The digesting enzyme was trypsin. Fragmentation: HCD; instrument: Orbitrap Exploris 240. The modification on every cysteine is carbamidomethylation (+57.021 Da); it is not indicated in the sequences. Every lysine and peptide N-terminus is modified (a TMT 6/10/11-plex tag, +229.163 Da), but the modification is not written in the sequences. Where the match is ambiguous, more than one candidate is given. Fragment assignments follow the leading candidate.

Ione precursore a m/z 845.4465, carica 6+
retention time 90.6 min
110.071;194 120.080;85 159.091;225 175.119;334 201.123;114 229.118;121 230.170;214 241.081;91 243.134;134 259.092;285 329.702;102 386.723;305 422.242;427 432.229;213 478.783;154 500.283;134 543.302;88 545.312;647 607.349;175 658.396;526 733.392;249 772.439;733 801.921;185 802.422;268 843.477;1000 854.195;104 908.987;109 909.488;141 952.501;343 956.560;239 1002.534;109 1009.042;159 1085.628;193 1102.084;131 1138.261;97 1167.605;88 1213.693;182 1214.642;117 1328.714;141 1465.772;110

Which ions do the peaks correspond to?
175.119 y1 | 500.283 y4 | 1085.628 y7 | 1213.693 y8 | 607.349 y8^2 | 1328.714 y9 | 1465.772 y10 | 733.392 y10^2 | 801.921 y11^2 | 908.987 y13^2 | 952.501 y14^2 | 1009.042 y15^2 | 1102.084 y16^2 | 1167.605 y17^2 | 802.422 y18^3 | 1002.534 y21^3 | 1138.261 y24^3 | 432.229 b2 | 545.312 b3 | 658.396 b4 | 772.439 b5 | 843.477 b6 | 956.560 b7 | 1214.642 b9 | 201.123 internal-LS | 229.118 internal-DL | 241.081 internal-EE-18 | 243.134 internal-LE | 259.092 internal-EE | 110.071 immonium H | 120.080 immonium F | 159.091 immonium W | 230.170 intact tag | 909.488 y13^2 M+1

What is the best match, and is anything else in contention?
SDLLNALEEVIDNPFYKENAMWLSTIHHDQPMKPLDR
Confidence in the match: 99%
Alternative assignments: none close

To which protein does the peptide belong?
UDP-glucuronosyltransferase (Ugt2b36, Q3UEP4), residues 424 to 460.

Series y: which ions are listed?
y1, y4, y7, y8, y9, y10, y11, y13, y14, y15, y16, y17, y18, y21 and y24.